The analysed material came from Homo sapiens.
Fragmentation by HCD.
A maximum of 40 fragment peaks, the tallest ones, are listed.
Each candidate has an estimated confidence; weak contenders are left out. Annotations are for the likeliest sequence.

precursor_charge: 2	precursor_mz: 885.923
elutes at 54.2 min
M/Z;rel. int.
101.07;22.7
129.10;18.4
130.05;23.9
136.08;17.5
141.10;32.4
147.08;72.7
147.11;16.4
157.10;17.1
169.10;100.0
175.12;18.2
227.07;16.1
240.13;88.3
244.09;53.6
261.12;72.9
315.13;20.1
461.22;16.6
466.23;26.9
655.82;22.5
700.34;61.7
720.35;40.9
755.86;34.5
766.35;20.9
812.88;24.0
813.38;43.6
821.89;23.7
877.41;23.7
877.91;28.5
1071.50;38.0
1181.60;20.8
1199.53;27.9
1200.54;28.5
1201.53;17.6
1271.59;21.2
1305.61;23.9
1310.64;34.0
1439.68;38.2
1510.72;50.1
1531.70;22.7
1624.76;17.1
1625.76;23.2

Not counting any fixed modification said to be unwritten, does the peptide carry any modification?
Yes, it is modified: deamidation on Q14.

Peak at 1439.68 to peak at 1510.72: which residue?
It works out to 71.04, which fits alanine (A) (residue mass 71.04).

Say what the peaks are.
169.10: b2
240.13: b3
261.12: y2
147.08: y1
700.34: b7
244.09: y2-NH3
1510.72: b15
813.38: b16 2+ isotope
720.35: b14 2+
1439.68: b14
1071.50: y10
755.86: b15 2+
1310.64: b13
141.10: a2
877.91: parent-NH3 2+ isotope
466.23: b5
812.88: b16 2+
1305.61: y12
130.05: y1-NH3
877.41: parent-NH3 2+
1625.76: b16 isotope
1531.70: y14
101.07: imm(Q)
655.82: b13 2+
766.35: y14 2+
1181.60: b12
315.13: y3-NH3
1624.76: b16
461.22: int PEPH

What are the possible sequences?
PAAPEPHPSPSLEQ[+0.9840]ANQ
Estimated confidence: 0.90
Other possibilities: nothing close

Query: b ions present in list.
b2, b3, b5, b7, b12, b13, b14, b15 and b16.

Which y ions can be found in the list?
y1, y2, y10, y12 and y14.

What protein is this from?
Proline-rich protein 27 (PRR27, Q6MZM9), residues 203 to 219.